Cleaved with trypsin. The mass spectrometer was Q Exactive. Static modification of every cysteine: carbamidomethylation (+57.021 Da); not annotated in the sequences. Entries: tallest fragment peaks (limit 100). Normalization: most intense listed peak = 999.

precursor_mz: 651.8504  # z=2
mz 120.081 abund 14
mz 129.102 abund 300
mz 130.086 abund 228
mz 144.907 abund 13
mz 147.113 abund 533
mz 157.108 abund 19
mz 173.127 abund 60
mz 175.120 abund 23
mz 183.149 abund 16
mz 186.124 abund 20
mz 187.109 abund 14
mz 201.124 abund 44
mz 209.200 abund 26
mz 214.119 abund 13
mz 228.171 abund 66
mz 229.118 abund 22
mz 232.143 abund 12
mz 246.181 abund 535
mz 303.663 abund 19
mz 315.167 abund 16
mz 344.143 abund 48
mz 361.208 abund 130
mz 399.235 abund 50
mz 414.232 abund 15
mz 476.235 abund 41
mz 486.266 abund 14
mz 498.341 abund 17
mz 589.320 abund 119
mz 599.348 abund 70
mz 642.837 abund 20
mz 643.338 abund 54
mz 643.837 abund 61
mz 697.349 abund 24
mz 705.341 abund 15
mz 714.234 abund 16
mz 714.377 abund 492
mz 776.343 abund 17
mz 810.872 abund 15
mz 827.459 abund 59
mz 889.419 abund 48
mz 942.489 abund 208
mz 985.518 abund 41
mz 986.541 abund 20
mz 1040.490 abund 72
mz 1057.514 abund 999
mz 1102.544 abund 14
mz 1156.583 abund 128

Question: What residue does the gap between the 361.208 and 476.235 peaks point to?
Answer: Difference 115.027, in line with aspartate (D) (residue mass 115.027).

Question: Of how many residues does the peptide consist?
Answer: 11 amino acid residues.

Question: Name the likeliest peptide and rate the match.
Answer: RLESLDIDDVK
Posterior probability: 99%

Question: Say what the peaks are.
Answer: y(1)-H2O (129.102), y(1)-NH3 (130.086), y(1) (147.113), int(SL-CO) (173.127), int(SL) (201.124), y(2)-H2O (228.171), int(LD) (229.118), y(2) (246.181), int(DID) (344.143), y(3) (361.208), b(3) (399.235), b(7) 2+ (414.232), y(4) (476.235), b(4) (486.266), y(5) (589.320), b(5) (599.348), precursor-H2O 2+ (642.837), precursor-NH3 2+ (643.338), precursor-NH3 2+ 13C (643.837), b(6)-NH3 (697.349), b(6) (714.377), b(7) (827.459), b(8) (942.489), b(9)-NH3 (1040.490), b(9) (1057.514), b(10) (1156.583)

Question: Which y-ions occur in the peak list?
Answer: y1, y2, y3, y4 and y5.

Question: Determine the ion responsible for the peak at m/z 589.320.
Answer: The ion y(5) accounts for m/z 589.320: the last 5 residues (IDDVK), charge 1+.

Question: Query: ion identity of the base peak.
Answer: The peak at m/z 1057.514 belongs to b(9), i.e. the first 9 residues (RLESLDIDD), charge 1+.